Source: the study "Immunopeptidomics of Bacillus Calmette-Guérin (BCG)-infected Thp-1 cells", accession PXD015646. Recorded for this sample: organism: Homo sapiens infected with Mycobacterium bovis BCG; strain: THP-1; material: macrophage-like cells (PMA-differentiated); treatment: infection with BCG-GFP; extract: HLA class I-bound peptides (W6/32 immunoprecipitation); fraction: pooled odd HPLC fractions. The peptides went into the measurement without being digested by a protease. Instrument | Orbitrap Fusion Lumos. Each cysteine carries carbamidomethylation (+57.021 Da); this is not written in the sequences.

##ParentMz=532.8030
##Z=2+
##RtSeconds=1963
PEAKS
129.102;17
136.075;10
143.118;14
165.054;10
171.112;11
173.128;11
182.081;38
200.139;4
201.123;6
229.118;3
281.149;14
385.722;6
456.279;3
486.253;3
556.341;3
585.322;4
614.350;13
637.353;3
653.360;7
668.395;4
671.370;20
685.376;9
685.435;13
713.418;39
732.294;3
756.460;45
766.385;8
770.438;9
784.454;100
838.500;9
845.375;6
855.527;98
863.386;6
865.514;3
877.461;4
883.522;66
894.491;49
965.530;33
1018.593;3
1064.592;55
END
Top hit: VAKEKDIVY
ID confidence: very strong
PTMs: none; Formula: C49H81N11O15; Calculated monoisotopic mass: 1063.5914 Da; Explained intensity: 78%; Stretches of unproven order: K3-E4
Identified fragments:
| m/z | ion |
|---|---|
| 182.081 | y1 |
| 281.149 | y2 |
| 637.353 | y5 |
| 894.491 | y7 |
| 965.530 | y8 |
| 171.112 | b2 |
| 556.341 | b5 |
| 671.370 | b6 |
| 784.454 | b7 |
| 883.522 | b8 |
| 877.461 | y7-NH3 |
| 653.360 | b6-H2O |
| 865.514 | b8-H2O |
| 143.118 | a2 |
| 756.460 | a7 |
| 855.527 | a8 |
| 1064.592 | precursor |
| 200.139 | internal-AK |
| 201.123 | internal-DI-CO |
| 229.118 | internal-DI |
| 456.279 | internal-KDIV |
| 486.253 | internal-EKDI |
| 136.075 | imm. Y |